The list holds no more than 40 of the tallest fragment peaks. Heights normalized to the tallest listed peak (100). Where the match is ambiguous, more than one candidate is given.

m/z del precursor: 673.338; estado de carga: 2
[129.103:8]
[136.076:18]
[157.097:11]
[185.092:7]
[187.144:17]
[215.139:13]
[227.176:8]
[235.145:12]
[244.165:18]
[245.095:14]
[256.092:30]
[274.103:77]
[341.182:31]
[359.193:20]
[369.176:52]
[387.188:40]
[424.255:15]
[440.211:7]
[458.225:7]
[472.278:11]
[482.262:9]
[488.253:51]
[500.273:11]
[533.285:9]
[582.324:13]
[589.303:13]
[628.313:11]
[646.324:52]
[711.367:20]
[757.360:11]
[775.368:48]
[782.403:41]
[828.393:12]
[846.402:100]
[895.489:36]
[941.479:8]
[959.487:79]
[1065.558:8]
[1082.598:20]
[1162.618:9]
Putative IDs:
1. GDTILAEGTPM(ox)PK (confidence 99%)
Calculated monoisotopic mass: 1344.6595 Da
Cleavages seen: 8 of 12
Order taken from the database: G1-T3, P10-M11, P12-K13
Fragment assignments: 244.165 = y2, 488.253 = y4, 589.303 = y5, 646.324 = y6, 775.368 = y7, 846.402 = y8, 959.487 = y9, 274.103 = b3, 387.188 = b4, 500.273 = b5, 129.103 = y1-H2O, 424.255 = y4-CH4SO, 582.324 = y6-CH4SO, 628.313 = y6-H2O, 711.367 = y7-CH4SO, 782.403 = y8-CH4SO, 828.393 = y8-H2O, 895.489 = y9-CH4SO, 941.479 = y9-H2O, 256.092 = b3-H2O, 369.176 = b4-H2O, 482.262 = b5-H2O, 359.193 = a4, 472.278 = a5, 187.144 = int(TI-CO), 215.139 = int(TI), 227.176 = int(IL), 245.095 = int(PM(ox))

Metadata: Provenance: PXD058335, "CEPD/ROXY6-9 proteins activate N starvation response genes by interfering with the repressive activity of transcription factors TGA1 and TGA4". Derived from Arabidopsis thaliana. Conditions of this sample: strain: Col-0; material: root; treatment: biotin 150 µM, 1 h; extract: streptavidin pull-down of biotinylated proteins. The sample was digested using trypsin. Acquisition instrument: Q Exactive HF. Peaks come from MaxQuant's processed lists, in which most multiply charged fragments are given as 1+.